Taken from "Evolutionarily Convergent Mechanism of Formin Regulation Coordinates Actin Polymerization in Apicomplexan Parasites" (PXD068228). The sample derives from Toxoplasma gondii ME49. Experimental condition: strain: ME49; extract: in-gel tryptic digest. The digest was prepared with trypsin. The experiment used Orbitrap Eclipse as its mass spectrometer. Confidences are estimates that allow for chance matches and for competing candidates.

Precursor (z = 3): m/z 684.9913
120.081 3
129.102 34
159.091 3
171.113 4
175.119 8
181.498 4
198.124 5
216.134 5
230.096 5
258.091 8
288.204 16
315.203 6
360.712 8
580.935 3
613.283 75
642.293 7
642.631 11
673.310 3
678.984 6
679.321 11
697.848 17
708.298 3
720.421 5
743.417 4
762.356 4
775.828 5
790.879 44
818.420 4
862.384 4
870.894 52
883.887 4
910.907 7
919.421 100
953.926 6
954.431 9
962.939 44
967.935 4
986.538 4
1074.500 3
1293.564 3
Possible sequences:
1. KSPC(+57.02)GEGTNTWDRFELR 0.99
PTMs: carbamidomethylation on C4; Chemical formula: C87H133N27O29S; Calculated monoisotopic mass: 2051.9483 Da; Error: +1.8 ppm; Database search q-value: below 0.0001; Protein: Ribosomal protein RPS20 (RPS20, A0A125YYM8); Protein positions: 181-197; Protein's organism: Toxoplasma gondii; Measured neutral mass: 2051.952 Da
Labelled peaks:
F immonium 120.08
W immonium 159.09
y1+ 175.12
b2-H2O+ 198.12
b2+ 216.13
internal-PC(+57.02)-CO 230.10
internal-PC(+57.02) 258.09
y2+ 288.20
y5++ 360.71
y14+++ 580.94
y15+++ 613.28
y16+++ 642.29
y16+++ 13C 642.63
precursor-H2O+++ 678.98
precursor-NH3+++ 679.32
y11++ 697.85
y5+ 720.42
y13++ 790.88
y6-NH3+ 818.42
y14-NH3++ 862.38
y14++ 870.89
y15-NH3++ 910.91
y15++ 919.42
y16-H2O++ 953.93
y16-NH3++ 954.43
y16++ 962.94